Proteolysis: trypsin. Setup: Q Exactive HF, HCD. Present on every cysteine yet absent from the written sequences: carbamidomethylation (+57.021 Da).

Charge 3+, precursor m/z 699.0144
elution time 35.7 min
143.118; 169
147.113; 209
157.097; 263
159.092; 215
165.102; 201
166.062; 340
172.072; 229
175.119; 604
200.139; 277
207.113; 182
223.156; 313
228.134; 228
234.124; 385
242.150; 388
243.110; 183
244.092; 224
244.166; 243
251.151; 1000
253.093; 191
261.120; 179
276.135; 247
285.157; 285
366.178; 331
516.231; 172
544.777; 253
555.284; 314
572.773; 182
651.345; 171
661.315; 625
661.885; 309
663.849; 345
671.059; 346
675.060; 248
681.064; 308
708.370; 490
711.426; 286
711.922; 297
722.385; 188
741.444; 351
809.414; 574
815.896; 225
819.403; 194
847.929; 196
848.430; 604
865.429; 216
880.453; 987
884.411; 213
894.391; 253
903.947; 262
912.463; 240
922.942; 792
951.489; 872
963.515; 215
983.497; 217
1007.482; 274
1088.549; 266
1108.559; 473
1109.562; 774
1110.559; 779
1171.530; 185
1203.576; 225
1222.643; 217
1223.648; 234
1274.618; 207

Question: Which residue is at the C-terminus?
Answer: R, arginine.

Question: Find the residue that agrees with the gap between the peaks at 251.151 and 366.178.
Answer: The gap equals 115.027 and corresponds to aspartate (D), which has a residue mass of 115.027.

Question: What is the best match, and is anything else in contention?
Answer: LHDVNELADHAASAFETVR
Confidence: firm, 99%
Alternatives: nothing close

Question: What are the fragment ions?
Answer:
* 175.12 = y_1
* 223.16 = a_2
* 251.15 = b_2
* 366.18 = b_3
* 544.78 = y_10(2+)
* 572.77 = b_10(2+)
* 651.35 = y_5
* 661.32 = y_18(3+)
* 722.39 = y_6
* 809.41 = y_7
* 815.90 = y_15(2+)
* 865.43 = y_16(2+)
* 880.45 = y_8
* 922.94 = y_17(2+)
* 951.49 = y_9
* 1007.48 = b_9
* 1088.55 = y_10
* 1203.58 = y_11
* 1274.62 = y_12